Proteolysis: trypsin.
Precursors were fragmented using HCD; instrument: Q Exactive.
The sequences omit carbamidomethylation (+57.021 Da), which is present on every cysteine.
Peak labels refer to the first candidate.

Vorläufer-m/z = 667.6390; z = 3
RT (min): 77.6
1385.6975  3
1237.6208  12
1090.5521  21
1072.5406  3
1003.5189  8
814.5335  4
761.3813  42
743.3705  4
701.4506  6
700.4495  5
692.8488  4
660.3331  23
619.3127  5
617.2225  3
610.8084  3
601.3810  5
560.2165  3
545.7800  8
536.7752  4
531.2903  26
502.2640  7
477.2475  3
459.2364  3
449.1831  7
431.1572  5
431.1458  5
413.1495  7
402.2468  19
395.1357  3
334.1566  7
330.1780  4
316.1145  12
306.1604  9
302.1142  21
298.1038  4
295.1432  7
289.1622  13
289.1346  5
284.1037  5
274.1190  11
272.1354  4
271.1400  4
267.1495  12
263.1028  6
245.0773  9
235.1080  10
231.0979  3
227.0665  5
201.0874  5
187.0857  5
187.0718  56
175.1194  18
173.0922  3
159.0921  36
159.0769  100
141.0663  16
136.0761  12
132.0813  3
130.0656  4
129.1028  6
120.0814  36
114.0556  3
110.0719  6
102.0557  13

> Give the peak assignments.
m/z 175.1194: y1
m/z 289.1622: y2
m/z 402.2468: y3
m/z 531.2903: y4
m/z 660.3331: y5
m/z 761.3813: y6
m/z 1003.5189: y7
m/z 502.2640: y7²⁺
m/z 1090.5521: y8
m/z 545.7800: y8²⁺
m/z 1237.6208: y9
m/z 619.3127: y9²⁺
m/z 692.8488: y10²⁺
m/z 187.0718: b2
m/z 316.1145: b3
m/z 431.1458: b4
m/z 617.2225: b5
m/z 272.1354: y2-NH3
m/z 743.3705: y6-H2O
m/z 1072.5406: y8-H2O
m/z 536.7752: y8-H2O²⁺
m/z 298.1038: b3-H2O
m/z 159.0769: a2
m/z 173.0922: int. AE-CO
m/z 201.0874: int. AE
m/z 227.0665: int. ED-H2O
m/z 231.0979: int. TE
m/z 235.1080: int. FS
m/z 245.0773: int. ED
m/z 267.1495: int. FF-CO
m/z 274.1190: int. DW-CO
m/z 295.1432: int. FF
m/z 302.1142: int. DW
m/z 306.1604: int. WF-CO
m/z 330.1780: int. SK(gg)
m/z 334.1566: int. WF
m/z 413.1495: int. EDW-H2O
m/z 431.1572: int. EDW
m/z 449.1831: int. DWF
m/z 459.2364: int. FSK(gg)-H2O
m/z 477.2475: int. FSK(gg)
m/z 102.0557: E immonium
m/z 120.0814: F immonium
m/z 159.0921: W immonium

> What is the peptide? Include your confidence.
{"DAEDWFFSK(gg)TEELNR": "very high"}